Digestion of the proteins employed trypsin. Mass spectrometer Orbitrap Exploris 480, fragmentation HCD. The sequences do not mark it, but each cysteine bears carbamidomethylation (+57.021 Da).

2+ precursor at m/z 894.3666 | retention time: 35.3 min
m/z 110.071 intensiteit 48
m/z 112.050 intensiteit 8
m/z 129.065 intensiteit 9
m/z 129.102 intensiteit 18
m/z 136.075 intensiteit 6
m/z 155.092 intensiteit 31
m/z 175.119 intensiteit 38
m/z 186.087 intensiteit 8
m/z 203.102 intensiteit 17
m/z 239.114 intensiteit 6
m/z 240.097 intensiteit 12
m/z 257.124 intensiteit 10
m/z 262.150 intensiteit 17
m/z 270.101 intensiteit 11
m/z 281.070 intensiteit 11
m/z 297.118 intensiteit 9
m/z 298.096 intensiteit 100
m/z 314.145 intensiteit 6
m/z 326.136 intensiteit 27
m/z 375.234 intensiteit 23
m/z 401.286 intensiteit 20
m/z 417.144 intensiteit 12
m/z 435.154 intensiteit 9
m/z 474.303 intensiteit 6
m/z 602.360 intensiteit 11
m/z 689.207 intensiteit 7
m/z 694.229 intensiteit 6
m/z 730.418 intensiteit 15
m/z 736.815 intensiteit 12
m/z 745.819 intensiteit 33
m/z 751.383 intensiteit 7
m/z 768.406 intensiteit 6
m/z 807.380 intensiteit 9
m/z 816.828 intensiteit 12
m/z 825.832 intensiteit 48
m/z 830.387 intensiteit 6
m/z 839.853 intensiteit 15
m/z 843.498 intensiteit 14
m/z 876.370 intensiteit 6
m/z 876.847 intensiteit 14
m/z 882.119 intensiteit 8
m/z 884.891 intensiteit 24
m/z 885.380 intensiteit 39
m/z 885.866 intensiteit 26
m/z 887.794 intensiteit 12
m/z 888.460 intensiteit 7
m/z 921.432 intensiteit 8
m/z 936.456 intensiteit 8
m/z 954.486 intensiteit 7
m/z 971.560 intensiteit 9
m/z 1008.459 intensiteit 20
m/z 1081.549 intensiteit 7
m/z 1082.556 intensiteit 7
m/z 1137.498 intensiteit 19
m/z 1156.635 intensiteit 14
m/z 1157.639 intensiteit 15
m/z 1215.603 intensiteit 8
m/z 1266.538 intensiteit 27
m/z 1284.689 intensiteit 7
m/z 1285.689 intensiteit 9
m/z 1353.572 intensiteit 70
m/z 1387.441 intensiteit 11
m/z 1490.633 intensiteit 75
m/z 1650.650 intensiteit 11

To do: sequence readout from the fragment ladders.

The 2+ precursor at m/z 894.3666 corresponds to a neutral mass of 1786.719 Da.

y ions read from the C-terminal end; the starting point is water plus a proton (19.018):
y1 175.119: +156.101 = R
y3 401.286: +226.167 = possibly L/I + L/I
y ion 807.380: +406.094 = an open gap
y ion 921.432: +114.052 = N
y ion 1008.459: +87.027 = S
y ion 1137.498: +129.039 = E
y ion 1266.538: +129.040 = E
y ion 1353.572: +87.034 = S
y ion 1490.633: +137.061 = H
y ion 1650.650: +160.017 = C(+57.02)
From the last y ion to the intact peptide (MH+): 137.08 = H

Start at 1.007 (a proton) and follow the b series from the N-terminus:
b2 298.096: +297.089 = a gap that may be C(+57.02) + H (this step gives no order)
b3 435.154: +137.058 = H
b ion 1387.441: +952.287 = an open gap
What remains between the final b ion and the whole peptide (MH+, less water)? 382.27 = an open gap

The steps fix HCHSEESN<406.094><226.167>R, where a mass stands for residues that they leave open.

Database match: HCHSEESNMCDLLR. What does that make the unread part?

Gap 406.094 -> MC[Carbamidomethyl]D (406.098)
Gap 226.167 -> LL (226.168)
Its calculated mass is 1786.719 Da, and the precursor gives 1786.719.

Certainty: confident, 99%
Peak identities:
immonium H 110.07
y_1 175.12
a_2 270.10
b_2 298.10
y_3 401.29
b_3-H2O 417.14
b_3 435.15
b_11++ 694.23
y_12-H2O++ 736.82
y_12++ 745.82
y_6 807.38
y_13-H2O++ 816.83
y_13++ 825.83
y_7 921.43
y_8 1008.46
y_9 1137.50
y_10 1266.54
y_11 1353.57
b_11 1387.44
y_12 1490.63
y_13 1650.65